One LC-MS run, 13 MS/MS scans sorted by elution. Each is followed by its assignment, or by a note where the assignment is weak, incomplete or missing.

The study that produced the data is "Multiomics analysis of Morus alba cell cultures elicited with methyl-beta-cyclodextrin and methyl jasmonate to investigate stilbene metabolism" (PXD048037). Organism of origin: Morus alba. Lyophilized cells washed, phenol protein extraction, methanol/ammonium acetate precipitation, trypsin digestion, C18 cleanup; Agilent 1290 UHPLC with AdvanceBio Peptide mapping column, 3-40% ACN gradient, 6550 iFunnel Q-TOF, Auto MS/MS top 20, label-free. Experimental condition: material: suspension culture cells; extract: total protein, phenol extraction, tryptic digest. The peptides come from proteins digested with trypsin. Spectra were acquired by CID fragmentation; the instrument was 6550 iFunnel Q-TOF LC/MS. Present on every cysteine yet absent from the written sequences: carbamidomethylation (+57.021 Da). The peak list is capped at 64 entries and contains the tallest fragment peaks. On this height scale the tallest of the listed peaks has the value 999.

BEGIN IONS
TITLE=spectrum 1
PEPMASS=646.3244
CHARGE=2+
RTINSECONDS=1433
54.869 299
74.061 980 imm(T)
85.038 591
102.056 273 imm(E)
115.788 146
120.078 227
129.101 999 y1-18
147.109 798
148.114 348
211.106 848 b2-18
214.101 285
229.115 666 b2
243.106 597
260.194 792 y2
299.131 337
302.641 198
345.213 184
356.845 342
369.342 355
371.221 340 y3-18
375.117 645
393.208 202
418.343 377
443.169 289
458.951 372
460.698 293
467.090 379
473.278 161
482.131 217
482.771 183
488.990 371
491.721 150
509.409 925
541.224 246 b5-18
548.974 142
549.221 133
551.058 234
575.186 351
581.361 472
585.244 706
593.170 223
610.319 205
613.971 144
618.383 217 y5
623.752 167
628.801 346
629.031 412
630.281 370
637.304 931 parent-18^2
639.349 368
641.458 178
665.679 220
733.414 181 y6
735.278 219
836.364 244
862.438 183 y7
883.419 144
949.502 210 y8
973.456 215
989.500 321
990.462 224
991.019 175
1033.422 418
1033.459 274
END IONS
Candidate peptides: {"[Formyl]-VTNSEDKTELK": "less likely", "VT[Formyl]NSEDKTELK": "less likely"}
The site of the modification is ambiguous.
Neutral mass: 1290.634 Da

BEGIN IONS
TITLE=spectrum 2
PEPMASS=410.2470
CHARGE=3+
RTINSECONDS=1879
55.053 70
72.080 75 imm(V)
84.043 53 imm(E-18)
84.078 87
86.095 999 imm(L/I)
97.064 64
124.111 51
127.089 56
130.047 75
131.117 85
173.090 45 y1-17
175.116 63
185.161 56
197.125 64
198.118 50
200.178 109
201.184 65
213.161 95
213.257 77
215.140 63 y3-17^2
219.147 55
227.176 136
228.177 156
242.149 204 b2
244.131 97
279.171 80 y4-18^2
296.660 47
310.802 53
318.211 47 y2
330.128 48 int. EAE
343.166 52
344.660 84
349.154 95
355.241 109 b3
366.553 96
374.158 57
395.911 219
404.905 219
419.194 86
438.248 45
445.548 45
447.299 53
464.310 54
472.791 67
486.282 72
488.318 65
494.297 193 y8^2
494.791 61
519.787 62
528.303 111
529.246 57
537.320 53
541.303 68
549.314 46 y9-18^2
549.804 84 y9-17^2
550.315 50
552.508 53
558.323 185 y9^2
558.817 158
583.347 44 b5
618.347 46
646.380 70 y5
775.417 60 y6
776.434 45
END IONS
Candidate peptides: {"LQLVEAEKKK[Carbamyl]": "more likely than not", "LQLVEAEKK[Carbamyl]K": "less likely"}
The site of the modification is ambiguous.
Neutral mass: 1227.719 Da

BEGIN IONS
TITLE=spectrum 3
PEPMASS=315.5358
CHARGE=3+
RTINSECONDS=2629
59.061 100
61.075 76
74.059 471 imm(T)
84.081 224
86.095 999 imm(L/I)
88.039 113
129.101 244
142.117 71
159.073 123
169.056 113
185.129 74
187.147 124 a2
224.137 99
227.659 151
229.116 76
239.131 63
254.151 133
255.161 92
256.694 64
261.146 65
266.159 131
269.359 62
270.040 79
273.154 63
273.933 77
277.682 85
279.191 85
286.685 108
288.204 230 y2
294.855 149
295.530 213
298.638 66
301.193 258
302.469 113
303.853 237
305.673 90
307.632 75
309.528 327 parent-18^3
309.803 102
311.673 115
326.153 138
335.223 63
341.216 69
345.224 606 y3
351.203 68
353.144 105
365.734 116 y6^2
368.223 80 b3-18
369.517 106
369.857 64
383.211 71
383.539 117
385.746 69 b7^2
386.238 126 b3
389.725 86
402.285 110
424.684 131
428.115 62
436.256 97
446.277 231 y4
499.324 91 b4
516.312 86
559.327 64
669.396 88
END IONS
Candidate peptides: {"LTK[Carbamyl]LTGLR": "more likely than not", "[Carbamyl]-LTKLTGLR": "less likely"}
The site of the modification is ambiguous.
Neutral mass: 943.586 Da

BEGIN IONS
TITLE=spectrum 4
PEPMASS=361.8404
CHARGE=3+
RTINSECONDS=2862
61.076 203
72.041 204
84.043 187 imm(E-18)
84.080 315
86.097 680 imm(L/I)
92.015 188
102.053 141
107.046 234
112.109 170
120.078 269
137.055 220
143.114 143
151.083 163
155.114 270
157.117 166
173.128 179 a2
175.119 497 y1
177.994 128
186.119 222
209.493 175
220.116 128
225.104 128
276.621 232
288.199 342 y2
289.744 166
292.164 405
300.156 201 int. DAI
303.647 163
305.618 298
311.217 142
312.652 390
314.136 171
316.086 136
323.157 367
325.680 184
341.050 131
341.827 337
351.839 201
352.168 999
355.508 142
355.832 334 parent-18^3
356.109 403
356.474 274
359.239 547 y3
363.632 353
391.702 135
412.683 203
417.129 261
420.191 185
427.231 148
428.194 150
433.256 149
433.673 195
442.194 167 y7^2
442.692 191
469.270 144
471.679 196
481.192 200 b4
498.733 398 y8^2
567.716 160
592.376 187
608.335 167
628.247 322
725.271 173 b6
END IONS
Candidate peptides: {"SLLEEDAIR with a calcium ion in place of two protons (+37.947 Da); the site is not settled": "highly likely"}
Neutral mass: 1082.499 Da

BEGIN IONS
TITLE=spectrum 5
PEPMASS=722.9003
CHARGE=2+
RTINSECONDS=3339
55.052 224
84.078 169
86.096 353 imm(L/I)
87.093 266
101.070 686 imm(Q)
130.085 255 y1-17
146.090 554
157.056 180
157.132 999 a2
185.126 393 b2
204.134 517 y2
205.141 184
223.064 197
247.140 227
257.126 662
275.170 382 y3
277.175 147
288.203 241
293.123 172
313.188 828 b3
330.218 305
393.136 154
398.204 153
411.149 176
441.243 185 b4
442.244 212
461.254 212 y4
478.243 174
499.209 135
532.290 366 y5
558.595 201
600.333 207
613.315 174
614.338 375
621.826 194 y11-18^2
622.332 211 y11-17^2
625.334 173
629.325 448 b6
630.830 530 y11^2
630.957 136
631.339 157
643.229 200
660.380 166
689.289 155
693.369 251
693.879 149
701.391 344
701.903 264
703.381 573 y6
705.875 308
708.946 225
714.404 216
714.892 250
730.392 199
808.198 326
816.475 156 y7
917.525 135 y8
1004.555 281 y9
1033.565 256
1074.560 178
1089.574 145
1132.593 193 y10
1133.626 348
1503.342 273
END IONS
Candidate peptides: {"ALQQSTLK[Carbamyl]AWAGK": "highly likely"}
Modified residues: carbamylation on K8; Calculated monoisotopic mass: 1443.7834 Da; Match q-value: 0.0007; Neutral mass: 1443.786 Da

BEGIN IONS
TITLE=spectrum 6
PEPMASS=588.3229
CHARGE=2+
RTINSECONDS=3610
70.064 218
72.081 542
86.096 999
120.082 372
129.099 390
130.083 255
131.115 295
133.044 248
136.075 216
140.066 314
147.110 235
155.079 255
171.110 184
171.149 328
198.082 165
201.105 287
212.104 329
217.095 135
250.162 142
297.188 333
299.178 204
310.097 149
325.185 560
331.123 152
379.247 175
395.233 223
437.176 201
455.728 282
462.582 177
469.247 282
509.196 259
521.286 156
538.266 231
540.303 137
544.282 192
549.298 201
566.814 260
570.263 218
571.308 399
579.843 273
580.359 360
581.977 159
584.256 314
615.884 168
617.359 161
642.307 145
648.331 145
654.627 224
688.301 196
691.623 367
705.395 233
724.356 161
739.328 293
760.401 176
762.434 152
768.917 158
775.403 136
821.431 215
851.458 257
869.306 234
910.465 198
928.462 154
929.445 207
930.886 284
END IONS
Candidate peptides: no reliable match
Neutral mass: 1174.631 Da

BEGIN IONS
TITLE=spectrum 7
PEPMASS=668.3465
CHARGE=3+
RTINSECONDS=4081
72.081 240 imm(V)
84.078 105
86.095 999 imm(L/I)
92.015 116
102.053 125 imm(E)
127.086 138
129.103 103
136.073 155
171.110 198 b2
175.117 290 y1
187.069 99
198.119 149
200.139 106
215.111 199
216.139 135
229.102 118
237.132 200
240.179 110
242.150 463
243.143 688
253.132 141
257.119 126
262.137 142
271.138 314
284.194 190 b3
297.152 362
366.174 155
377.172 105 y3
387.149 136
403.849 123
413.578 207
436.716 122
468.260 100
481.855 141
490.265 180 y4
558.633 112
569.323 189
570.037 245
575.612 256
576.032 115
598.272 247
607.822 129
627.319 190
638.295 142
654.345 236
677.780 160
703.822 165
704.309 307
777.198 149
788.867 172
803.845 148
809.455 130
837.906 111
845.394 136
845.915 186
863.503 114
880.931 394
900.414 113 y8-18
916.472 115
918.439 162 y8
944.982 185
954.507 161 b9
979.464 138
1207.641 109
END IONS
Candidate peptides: {"AVILTTHSMEEADILSDR selected as M+2": "about even"}
Neutral mass: 2002.018 Da (M+2 peak)

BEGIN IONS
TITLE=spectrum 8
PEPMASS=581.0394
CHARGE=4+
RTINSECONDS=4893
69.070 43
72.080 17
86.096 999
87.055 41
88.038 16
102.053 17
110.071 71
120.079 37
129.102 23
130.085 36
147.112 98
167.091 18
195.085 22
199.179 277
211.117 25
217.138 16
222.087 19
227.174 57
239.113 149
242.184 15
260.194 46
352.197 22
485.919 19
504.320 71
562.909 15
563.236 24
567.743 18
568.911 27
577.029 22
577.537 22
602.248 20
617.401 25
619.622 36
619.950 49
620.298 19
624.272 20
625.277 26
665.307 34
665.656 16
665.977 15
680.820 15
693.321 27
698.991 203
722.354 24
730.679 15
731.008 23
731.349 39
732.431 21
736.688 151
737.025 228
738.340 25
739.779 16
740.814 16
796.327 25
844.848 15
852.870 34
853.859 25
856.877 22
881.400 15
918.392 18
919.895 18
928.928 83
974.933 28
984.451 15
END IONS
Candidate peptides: unknown
Neutral mass: 2320.128 Da

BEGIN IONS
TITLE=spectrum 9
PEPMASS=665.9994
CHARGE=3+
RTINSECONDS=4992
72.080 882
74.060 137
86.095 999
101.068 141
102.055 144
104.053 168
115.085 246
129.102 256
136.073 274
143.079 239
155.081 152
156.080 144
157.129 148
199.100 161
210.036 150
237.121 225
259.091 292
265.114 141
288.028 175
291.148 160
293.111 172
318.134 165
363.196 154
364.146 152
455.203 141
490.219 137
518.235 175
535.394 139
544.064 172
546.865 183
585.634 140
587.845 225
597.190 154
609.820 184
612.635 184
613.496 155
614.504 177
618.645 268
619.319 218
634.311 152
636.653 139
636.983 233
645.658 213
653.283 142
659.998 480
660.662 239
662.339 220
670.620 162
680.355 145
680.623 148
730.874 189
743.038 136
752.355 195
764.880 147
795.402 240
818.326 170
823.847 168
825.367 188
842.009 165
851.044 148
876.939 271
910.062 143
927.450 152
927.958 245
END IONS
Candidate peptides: not identified
Neutral mass: 1994.976 Da

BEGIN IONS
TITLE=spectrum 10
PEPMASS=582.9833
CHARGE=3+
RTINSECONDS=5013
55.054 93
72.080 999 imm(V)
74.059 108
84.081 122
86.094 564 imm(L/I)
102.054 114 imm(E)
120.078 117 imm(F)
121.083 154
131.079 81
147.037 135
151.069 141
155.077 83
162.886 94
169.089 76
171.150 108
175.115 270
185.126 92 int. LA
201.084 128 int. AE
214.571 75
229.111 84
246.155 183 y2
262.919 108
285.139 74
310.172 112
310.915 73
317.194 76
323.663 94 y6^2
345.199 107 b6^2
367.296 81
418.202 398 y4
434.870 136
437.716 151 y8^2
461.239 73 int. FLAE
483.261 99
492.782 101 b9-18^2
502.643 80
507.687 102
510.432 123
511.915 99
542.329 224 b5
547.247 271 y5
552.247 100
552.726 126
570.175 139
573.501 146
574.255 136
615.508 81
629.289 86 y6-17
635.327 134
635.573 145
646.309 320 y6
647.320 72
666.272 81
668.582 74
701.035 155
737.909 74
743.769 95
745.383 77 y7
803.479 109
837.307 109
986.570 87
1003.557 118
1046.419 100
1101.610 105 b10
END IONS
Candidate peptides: {"K[Methyl]SVNVFLAEVVEGDAR": "more likely than not"}
Neutral mass: 1745.928 Da

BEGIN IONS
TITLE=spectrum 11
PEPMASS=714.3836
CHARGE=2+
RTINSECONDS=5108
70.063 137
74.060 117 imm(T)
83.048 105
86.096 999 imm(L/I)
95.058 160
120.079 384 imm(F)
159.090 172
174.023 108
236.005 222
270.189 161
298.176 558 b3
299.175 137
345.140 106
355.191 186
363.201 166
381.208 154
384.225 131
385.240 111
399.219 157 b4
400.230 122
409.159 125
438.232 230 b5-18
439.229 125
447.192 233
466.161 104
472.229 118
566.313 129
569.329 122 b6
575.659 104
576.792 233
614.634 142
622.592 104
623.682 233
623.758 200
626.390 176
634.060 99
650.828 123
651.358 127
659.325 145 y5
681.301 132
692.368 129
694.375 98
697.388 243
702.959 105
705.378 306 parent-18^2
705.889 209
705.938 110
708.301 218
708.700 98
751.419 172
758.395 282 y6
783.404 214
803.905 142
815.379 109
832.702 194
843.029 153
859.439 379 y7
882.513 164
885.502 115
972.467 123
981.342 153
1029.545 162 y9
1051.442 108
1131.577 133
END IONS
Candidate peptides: {"[Formyl]-VGLTGLTVAEHFR": "about even"}
Neutral mass: 1426.753 Da

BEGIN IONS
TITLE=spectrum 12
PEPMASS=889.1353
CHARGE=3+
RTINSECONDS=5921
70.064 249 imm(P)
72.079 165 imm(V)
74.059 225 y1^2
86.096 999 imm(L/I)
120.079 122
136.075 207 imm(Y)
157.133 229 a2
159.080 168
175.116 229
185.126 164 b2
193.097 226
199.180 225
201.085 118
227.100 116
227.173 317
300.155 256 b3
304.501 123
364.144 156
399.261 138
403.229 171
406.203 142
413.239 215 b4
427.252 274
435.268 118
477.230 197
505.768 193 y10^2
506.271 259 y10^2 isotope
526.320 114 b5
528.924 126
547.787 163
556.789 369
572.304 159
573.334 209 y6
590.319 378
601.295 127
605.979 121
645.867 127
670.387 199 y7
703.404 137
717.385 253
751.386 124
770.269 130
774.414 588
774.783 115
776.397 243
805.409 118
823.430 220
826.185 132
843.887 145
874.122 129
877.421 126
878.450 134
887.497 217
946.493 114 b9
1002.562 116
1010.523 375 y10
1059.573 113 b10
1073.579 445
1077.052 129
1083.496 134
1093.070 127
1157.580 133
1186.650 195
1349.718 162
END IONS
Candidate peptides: {"AIDLLYDAALVSSGYTPENPAQLGGK selected as M+2": "highly likely"}
Modified residues: none; Calculated monoisotopic mass: 2662.3490 Da; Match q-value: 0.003; Neutral mass: 2664.384 Da (M+2 peak)

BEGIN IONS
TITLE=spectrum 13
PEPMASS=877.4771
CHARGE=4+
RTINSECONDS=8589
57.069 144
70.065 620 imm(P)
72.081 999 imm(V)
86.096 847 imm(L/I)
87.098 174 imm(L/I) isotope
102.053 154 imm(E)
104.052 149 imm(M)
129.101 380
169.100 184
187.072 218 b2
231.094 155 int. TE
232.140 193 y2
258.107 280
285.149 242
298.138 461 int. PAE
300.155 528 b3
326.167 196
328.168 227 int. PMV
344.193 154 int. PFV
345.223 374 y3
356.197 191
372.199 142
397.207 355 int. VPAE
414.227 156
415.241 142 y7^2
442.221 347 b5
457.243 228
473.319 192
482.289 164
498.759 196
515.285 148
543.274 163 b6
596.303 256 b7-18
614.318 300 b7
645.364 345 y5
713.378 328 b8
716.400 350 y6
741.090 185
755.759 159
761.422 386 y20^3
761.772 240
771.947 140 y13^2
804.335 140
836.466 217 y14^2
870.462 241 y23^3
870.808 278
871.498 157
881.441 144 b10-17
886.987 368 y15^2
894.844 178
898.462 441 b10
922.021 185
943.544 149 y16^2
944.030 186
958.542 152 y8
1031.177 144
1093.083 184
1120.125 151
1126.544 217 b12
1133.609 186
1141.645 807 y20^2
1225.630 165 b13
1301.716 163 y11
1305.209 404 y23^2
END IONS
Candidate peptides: {"GELAATAVNAPMVPAEVLTELKPFVELAEK[Carbamyl]LGR": "about even"}
Neutral mass: 3505.879 Da